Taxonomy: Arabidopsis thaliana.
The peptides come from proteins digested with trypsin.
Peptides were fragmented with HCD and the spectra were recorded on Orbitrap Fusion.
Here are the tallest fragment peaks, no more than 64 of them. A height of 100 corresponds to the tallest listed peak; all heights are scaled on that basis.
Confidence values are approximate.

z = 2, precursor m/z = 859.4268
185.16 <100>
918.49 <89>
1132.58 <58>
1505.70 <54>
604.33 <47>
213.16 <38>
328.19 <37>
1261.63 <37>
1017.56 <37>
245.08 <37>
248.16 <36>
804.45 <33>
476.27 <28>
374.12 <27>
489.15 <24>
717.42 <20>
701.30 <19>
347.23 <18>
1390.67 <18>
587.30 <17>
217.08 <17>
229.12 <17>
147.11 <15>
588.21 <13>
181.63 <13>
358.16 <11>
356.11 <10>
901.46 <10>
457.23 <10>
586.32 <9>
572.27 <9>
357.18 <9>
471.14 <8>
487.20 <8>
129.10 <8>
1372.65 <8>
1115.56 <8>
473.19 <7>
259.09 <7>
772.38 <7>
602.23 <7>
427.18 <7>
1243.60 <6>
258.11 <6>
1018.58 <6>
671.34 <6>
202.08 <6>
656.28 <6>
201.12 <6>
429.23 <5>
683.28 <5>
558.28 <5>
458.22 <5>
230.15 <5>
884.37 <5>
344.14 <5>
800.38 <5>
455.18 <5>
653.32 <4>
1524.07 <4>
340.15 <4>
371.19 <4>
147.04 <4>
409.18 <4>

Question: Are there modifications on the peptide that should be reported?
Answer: No, there is none to report.

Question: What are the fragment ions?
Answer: [(147.11, "y1 +K"), (248.16, "y2 +T"), (347.23, "y3 +V"), (476.27, "y4 +E"), (604.33, "y5 +Q"), (717.42, "y6 +I"), (804.45, "y7 +S"), (918.49, "y8 +N"), (1017.56, "y9 +V"), (1132.58, "y10 +D"), (1261.63, "y11 +E"), (1390.67, "y12 +E"), (1505.70, "y13 +D"), (213.16, "b2 +VL"), (328.19, "b3 +D"), (457.23, "b4 +E"), (701.30, "b6 +ED"), (129.10, "y1-H2O"), (230.15, "y2-H2O"), (586.32, "y5-H2O"), (587.30, "y5-NH3"), (901.46, "y8-NH3"), (1115.56, "y10-NH3"), (558.28, "y10-NH3^2+"), (683.28, "b6-H2O"), (185.16, "a2"), (429.23, "a4"), (201.12, "internal-SI"), (202.08, "internal-NS"), (217.08, "internal-DE-CO"), (229.12, "internal-LD"), (245.08, "internal-DE"), (258.11, "internal-QE"), (259.09, "internal-EE"), (340.15, "internal-LDE-H2O"), (344.14, "internal-EDV"), (356.11, "internal-DEE-H2O"), (357.18, "internal-QEV"), (358.16, "internal-LDE"), (371.19, "internal-IQE"), (374.12, "internal-DEE"), (458.22, "internal-SIQE"), (473.19, "internal-EEDV"), (487.20, "internal-LDEE"), (489.15, "internal-DEED")]

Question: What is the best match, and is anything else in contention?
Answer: VLDEEDVNSIQEVTK
Match confidence: confident, 99%
Alternative assignments: none in contention

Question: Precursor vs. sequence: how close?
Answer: The computed m/z is 859.4282; the error is therefore -1.6 ppm.